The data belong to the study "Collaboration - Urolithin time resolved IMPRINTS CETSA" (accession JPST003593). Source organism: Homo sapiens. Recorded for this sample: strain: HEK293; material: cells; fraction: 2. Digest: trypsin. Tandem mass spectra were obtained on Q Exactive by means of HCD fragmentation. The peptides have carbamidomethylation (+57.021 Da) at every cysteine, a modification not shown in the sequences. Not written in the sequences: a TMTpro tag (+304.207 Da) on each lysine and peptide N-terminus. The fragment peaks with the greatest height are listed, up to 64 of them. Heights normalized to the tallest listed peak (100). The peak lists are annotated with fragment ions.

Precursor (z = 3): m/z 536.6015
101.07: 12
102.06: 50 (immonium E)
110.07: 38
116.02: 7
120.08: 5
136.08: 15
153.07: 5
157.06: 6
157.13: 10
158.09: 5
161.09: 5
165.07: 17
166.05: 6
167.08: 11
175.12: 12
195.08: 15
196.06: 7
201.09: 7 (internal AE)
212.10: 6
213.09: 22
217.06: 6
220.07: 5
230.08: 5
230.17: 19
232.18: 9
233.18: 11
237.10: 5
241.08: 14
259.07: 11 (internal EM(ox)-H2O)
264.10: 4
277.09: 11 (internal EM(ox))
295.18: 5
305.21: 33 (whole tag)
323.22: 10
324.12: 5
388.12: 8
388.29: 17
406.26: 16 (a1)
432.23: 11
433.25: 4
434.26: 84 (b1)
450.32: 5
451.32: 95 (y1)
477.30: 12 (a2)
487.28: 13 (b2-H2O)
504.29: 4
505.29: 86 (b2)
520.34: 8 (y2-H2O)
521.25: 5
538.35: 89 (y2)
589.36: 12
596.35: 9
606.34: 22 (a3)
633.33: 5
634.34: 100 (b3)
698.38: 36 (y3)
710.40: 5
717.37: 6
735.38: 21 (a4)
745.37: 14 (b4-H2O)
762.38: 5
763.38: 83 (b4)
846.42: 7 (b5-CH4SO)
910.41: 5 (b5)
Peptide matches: {"EAEEM(ox)CSK": "99%"}
Elemental formula: C53[13C]14H112N12[15N]4O24S2; Calculated mass: 1606.7828 Da; Backbone bonds with an ion: 7 of 7